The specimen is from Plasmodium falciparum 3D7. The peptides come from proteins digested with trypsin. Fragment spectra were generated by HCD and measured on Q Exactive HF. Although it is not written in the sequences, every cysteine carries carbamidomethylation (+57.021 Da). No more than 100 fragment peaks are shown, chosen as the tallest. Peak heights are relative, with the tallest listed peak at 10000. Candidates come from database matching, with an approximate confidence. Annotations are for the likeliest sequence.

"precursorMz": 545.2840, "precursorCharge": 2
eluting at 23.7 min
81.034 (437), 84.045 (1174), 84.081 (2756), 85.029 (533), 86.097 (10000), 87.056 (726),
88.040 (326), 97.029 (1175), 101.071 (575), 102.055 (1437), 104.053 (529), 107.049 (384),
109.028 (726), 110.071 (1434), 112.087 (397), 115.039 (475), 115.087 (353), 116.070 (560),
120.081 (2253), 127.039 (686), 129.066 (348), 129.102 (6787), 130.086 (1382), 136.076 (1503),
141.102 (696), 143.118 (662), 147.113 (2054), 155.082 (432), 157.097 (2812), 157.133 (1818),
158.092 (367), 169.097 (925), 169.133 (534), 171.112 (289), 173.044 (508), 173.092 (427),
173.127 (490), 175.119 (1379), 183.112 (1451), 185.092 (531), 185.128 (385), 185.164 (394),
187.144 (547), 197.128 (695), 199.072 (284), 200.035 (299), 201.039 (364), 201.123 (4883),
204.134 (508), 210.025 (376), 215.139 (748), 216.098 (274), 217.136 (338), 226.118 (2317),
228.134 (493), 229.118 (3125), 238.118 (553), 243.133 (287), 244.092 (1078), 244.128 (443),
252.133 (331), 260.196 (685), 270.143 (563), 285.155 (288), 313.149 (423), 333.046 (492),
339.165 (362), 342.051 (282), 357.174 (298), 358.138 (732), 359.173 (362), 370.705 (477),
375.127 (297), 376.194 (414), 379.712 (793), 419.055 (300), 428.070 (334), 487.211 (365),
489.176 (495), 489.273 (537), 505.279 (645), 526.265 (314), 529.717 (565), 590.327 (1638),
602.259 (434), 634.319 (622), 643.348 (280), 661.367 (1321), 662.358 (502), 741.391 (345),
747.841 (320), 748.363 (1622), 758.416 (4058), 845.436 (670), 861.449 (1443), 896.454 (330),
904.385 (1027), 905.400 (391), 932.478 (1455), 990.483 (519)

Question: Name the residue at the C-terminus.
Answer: The residue is lysine (K).

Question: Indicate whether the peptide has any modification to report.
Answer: No, none.

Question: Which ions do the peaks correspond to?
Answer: L/I immonium at 86.097 | y1-18 at 129.102 | a2 at 201.123 | b2 at 229.118 | K-17 immonium at 84.081 | y1 at 147.113 | y6 at 748.363 | y7 at 861.449 | E immonium at 102.055 | y1-17 at 130.086 | E-18 immonium at 84.045 | N immonium at 87.056 | y2 at 260.196 | y4 at 505.279 | y5 at 634.319 | M immonium at 104.053 | y8 at 990.483 | internal-NENM at 489.176 | internal-NML at 359.173 | internal-EIN-18 at 339.165 | internal-EIN at 357.174

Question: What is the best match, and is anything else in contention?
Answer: VEINENMLK
Probability: 99%

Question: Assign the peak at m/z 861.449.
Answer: m/z 861.449 is assigned as y7, that is, the last 7 residues (INENMLK), charge 1+.